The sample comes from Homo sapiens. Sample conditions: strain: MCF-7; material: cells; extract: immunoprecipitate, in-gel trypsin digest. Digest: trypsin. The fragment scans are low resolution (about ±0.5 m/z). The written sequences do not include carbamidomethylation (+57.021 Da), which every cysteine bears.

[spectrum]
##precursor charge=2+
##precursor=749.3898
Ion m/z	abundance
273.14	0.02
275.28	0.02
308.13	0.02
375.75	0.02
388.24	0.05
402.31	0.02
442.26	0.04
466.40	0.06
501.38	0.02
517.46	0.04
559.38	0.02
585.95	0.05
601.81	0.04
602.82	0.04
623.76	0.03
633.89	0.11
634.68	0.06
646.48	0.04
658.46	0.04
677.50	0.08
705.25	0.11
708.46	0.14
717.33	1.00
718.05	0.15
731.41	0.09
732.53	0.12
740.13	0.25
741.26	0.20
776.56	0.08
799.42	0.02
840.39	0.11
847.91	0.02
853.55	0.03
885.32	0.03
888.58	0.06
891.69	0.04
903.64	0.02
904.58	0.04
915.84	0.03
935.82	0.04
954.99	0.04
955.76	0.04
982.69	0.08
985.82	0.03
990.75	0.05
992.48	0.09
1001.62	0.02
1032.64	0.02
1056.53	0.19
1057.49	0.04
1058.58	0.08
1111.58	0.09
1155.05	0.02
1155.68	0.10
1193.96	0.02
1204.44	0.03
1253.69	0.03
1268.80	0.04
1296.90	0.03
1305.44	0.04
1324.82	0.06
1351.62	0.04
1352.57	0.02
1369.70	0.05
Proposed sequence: KTIVTDVFQGSM(ox)R - secure, 99%
Molecular formula: C64H108N18O21S | Theoretical neutral mass: 1496.7657 Da | Error: -0.4 ppm | Matched intensity: 17% | Cleavages seen: 7 of 12 | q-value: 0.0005 | From protein: Ubiquitin carboxyl-terminal hydrolase 39 (USP39, Q53GS9) | Position in protein: 342-354 | Taxon: Homo sapiens | Precursor neutral mass: 1496.765 Da | Order not shown by the fragments: T5-D6, V7-F8, G10-R13
Assignments:
442.26  b4
466.40  y4
658.46  b6
840.39  y7
904.58  b8
1032.64  b9
1056.53  y9
1057.49  y9 13C
1155.68  y10
1268.80  y11
1351.62  y12-H2O
1352.57  y12-H2O 13C
1369.70  y12